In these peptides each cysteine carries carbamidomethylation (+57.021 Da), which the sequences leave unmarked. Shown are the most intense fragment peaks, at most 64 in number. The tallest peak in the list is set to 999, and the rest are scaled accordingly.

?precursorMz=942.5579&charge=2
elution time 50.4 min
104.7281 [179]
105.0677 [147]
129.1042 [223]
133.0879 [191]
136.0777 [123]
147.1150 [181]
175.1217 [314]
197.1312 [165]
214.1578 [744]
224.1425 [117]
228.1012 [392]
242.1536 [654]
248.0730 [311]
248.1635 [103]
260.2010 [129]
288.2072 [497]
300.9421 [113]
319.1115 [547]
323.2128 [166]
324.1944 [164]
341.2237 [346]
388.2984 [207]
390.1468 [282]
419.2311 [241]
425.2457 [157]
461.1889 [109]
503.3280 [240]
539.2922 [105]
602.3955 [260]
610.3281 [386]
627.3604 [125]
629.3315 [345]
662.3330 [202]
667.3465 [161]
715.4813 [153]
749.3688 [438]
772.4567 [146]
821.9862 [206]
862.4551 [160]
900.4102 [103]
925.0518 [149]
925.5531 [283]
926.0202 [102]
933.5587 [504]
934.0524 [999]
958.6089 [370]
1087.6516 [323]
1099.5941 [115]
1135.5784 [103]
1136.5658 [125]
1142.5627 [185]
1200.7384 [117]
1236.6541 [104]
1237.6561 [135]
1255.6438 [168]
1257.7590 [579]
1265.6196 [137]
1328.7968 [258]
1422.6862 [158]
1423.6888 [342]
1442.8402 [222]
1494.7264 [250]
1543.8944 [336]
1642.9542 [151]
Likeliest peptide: QIVTNAGLEGSVIVDKLK
Probability correct: 99%
Theoretical neutral mass: 1883.0728 Da | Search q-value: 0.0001 | From protein: Chaperonin GroEL (groL, A0A5F0MH59) | Protein's organism: Carnobacterium divergens | Stretches of unproven order: Q1-I2, G10-V12
Identified fragments: 934.0524 precursor-NH3++, 214.1578 a2, 242.1536 b2, 1257.7590 y12, 933.5587 precursor-H2O++, 610.3281 b6-NH3, 958.6089 y9, 341.2237 b3, 1543.8944 y15, 1087.6516 y10, 602.3955 y5, 1328.7968 y13, 503.3280 y4, 129.1042 y1-H2O, 1442.8402 y14, 388.2984 y3, 821.9862 y16++, 147.1150 y1, 323.2128 b3-H2O, 324.1944 b3-NH3, 667.3465 b7-NH3, 425.2457 b4-NH3, 715.4813 y6, 1642.9542 y16, 772.4567 y15++, 260.2010 y2, 627.3604 b6, 224.1425 b2-H2O, 1200.7384 y11, 539.2922 b5-NH3
Probable second peptide in the scan: SCAAAGTECLISGWGNTK, charge 2, m/z 941.94; its peaks: 248.0730 b2, 248.1635 y2, 319.1115 b3, 390.1468 b4, 419.2311 y4, 461.1889 b5, 662.3330 y6, 749.3688 y7, 862.4551 y8, 1135.5784 y10, 1422.6862 y13

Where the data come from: Conditions of this sample: material: bacterial cells; medium: meat simulation medium; time: exponential growth phase. The proteins underwent trypsin digestion. Data were collected with HCD fragmentation on Q Exactive HF-X.